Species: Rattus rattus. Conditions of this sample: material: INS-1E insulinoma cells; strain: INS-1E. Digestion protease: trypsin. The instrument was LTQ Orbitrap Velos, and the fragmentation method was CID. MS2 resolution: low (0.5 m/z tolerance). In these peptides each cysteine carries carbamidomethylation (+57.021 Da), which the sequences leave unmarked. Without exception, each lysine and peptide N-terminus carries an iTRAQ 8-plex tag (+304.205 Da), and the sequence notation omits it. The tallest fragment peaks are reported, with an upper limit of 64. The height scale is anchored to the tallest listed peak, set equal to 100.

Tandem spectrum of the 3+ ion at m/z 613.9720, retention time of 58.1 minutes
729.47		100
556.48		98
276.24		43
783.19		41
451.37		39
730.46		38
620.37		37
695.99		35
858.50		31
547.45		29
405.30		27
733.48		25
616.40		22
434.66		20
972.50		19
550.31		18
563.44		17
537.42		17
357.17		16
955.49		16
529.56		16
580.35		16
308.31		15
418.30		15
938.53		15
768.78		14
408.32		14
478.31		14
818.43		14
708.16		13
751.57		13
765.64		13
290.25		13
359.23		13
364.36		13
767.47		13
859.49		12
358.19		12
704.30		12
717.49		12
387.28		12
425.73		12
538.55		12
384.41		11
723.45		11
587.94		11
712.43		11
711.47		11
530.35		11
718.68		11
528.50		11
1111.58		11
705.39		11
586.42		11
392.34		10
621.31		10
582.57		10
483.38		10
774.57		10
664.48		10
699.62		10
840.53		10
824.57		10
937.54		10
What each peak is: y2 +TR 276.24, y3 +E 405.30, y5++ +PL 308.31, y6 +N 729.47, y7 +E 858.50, y8 +N 972.50, y9++ +T 537.42, b1 +S 392.34, b3 +P[Oxidation]D 620.37, b4 +F 767.47, b7 +TNE 1111.58, b7++ 556.48, b11++ 783.19, y3-H2O 387.28, y6-NH3 712.43, b7-H2O++ 547.45, b12-H2O++ 824.57, a1 364.36, a5 or y7-H2O 840.53, b3 isotope 621.31, y6 isotope 730.46, y7 isotope 859.49
ID: SP[Oxidation]DFTNENPLETR
Posterior probability: 0.70
Not ruled out: another sequence or form (0.30)
Precursor neutral mass: 1838.894 Da